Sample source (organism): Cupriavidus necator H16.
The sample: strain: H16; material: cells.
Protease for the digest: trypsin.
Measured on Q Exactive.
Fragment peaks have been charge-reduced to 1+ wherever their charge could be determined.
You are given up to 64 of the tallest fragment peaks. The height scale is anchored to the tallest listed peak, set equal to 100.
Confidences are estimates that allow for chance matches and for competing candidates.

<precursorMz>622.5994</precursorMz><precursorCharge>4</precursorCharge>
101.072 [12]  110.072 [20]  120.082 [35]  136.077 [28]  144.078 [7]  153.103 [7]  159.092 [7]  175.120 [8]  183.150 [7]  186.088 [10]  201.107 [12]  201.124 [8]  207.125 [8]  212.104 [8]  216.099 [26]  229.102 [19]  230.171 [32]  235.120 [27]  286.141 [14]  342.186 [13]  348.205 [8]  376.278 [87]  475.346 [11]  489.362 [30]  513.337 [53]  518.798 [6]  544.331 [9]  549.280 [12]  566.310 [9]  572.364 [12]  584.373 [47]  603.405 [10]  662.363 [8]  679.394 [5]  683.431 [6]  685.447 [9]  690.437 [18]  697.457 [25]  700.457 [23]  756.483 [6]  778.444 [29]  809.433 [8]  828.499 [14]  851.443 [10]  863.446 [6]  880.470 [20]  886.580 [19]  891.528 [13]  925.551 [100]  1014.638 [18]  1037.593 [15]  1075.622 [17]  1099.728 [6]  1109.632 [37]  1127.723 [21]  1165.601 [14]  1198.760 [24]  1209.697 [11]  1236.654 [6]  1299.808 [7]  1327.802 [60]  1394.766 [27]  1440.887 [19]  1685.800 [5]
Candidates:
1. TNVPHIFAIGDIVGQPMLAHK(tmt) (0.99)
Mods: a TMT 6/10/11-plex tag on K21 | Chemical formula: C111[13C]4H184N29[15N]O29S | Monoisotopic mass: 2486.3671 Da | Precursor error: +0.6 ppm | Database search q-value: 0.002 | Source protein: Dihydrolipoyl dehydrogenase (pdhL, Q0KBV8) | Precursor neutral mass: 2486.368 Da | Stretches of unproven order: T1-N2, V3-H5, I9-D11, V13-Q15
Interpreted peaks:
101.072 [12](Imm-Q)  110.072 [20](Imm-H)  120.082 [35](Imm-F)  136.077 [28](?)  144.078 [7](?)  153.103 [7](?)  159.092 [7](?)  175.120 [8](?)  183.150 [7](?)  186.088 [10](int. GQ)  201.107 [12](int. PM-28)  201.124 [8](?)  207.125 [8](int. PH-28)  212.104 [8](?)  216.099 [26](b2)  229.102 [19](int. PM)  230.171 [32](tag ion)  235.120 [27](int. PH)  286.141 [14](int. IGD)  342.186 [13](int. PML)  348.205 [8](int. PHI)  376.278 [87](y1)  475.346 [11](?)  489.362 [30](?)  513.337 [53](y2)  518.798 [6](y7-17^2)  544.331 [9](?)  549.280 [12](b5)  566.310 [9](int. PHIFA)  572.364 [12](?)  584.373 [47](y3)  603.405 [10](?)  662.363 [8](b6)  679.394 [5](int. PHIFAI)  683.431 [6](?)  685.447 [9](?)  690.437 [18](?)  697.457 [25](y4)  700.457 [23](?)  756.483 [6](?)  778.444 [29](?)  809.433 [8](b7)  828.499 [14](y5)  851.443 [10](?)  863.446 [6](b8-17)  880.470 [20](b8)  886.580 [19](?)  891.528 [13](?)  925.551 [100](y6)  1014.638 [18](?)  1037.593 [15](?)  1075.622 [17](?)  1099.728 [6](?)  1109.632 [37](?)  1127.723 [21](?)  1165.601 [14](b11)  1198.760 [24](?)  1209.697 [11](y9)  1236.654 [6](?)  1299.808 [7](?)  1327.802 [60](?)  1394.766 [27](?)  1440.887 [19](?)  1685.800 [5](?)